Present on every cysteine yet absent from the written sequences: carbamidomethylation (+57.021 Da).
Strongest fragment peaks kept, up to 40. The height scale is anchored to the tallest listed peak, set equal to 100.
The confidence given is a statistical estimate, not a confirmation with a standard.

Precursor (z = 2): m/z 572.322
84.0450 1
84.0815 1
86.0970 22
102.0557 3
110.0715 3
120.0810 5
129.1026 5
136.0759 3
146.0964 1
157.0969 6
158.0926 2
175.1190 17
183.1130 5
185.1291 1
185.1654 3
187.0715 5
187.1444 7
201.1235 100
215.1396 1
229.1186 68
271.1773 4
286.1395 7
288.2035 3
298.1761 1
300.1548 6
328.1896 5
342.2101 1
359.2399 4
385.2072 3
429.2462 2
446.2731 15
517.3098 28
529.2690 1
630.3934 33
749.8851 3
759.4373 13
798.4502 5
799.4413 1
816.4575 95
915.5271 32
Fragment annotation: a2 201.12, y8 816.46, b2 229.12, y6 630.39, y9 915.53, y5 517.31, imm(L/I) 86.10, y1 175.12, y4 446.27, y7 759.44, internal-VGE 286.14, internal-VG 157.10, internal-GEL 300.15, internal-GE 187.07, internal-VG-28 129.10, b3 328.19, y8-18 798.45, y2-17 271.18, y3 359.24, imm(E) 102.06, y2 288.20, b4 385.21, y4-17 429.25, y1-17 158.09, y3-17 342.21, internal-LA 185.13, imm(E-18) 84.05
Proposed peptide: DLVGELASAIR
Chance of being right: 99%
Mods: none
Elemental formula: C49H86N14O17
Theoretical neutral mass: 1142.6295 Da
Backbone bonds with an ion: 9 of 10
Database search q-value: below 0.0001
Precursor neutral mass: 1142.629 Da
Order not fixed by the main ion series: D1-L2

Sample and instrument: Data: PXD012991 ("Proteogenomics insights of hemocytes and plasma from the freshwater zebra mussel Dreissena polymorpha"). Species of origin: Dreissena polymorpha. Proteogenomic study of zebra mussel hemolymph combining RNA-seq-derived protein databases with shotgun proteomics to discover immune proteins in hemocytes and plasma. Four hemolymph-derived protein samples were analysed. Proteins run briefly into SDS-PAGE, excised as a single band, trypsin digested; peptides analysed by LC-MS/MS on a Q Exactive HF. Digestion protease: trypsin.